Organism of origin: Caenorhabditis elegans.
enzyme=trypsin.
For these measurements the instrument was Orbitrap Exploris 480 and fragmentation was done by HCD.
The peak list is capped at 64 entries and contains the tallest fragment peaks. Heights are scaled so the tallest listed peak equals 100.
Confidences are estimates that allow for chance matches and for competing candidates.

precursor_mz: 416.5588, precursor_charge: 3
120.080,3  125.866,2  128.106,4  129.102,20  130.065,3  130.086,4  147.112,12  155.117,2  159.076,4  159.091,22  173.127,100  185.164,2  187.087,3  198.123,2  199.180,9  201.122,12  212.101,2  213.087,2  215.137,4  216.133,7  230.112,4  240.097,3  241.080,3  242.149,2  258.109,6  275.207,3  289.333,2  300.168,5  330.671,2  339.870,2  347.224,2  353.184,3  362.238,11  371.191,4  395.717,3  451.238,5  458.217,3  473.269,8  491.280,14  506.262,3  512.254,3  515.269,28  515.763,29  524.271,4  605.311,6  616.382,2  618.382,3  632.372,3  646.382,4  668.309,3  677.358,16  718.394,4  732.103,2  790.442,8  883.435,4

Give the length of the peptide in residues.
It has 10 residues.

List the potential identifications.
SIQELWESKK
ID confidence: 99%
Alternatives: none close

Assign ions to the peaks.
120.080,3[n/a]  125.866,2[n/a]  128.106,4[n/a]  129.102,20[y(1)-H2O]  130.065,3[n/a]  130.086,4[y(1)-NH3]  147.112,12[y(1)]  155.117,2[n/a]  159.076,4[n/a]  159.091,22[imm. W]  173.127,100[a(2)]  185.164,2[n/a]  187.087,3[n/a]  198.123,2[int. SK-H2O]  199.180,9[n/a]  201.122,12[b(2)]  212.101,2[n/a]  213.087,2[n/a]  215.137,4[n/a]  216.133,7[int. SK]  230.112,4[int. QE-CO]  240.097,3[int. QE-H2O]  241.080,3[n/a]  242.149,2[int. IQ]  258.109,6[int. QE]  275.207,3[y(2)]  289.333,2[n/a]  300.168,5[int. LW]  330.671,2[y(5)-NH3++]  339.870,2[n/a]  347.224,2[n/a]  353.184,3[n/a]  362.238,11[y(3)]  371.191,4[int. IQE]  395.717,3[n/a]  451.238,5[y(7)-H2O++]  458.217,3[b(4)]  473.269,8[y(4)-H2O]  491.280,14[y(4)]  506.262,3[n/a]  512.254,3[n/a]  515.269,28[y(8)-H2O++]  515.763,29[y(8)-NH3++]  524.271,4[y(8)++]  605.311,6[n/a]  616.382,2[n/a]  618.382,3[n/a]  632.372,3[n/a]  646.382,4[n/a]  668.309,3[n/a]  677.358,16[y(5)]  718.394,4[n/a]  732.103,2[n/a]  790.442,8[y(6)]  883.435,4[n/a]

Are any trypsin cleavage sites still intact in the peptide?
Uncut after K9; total 1.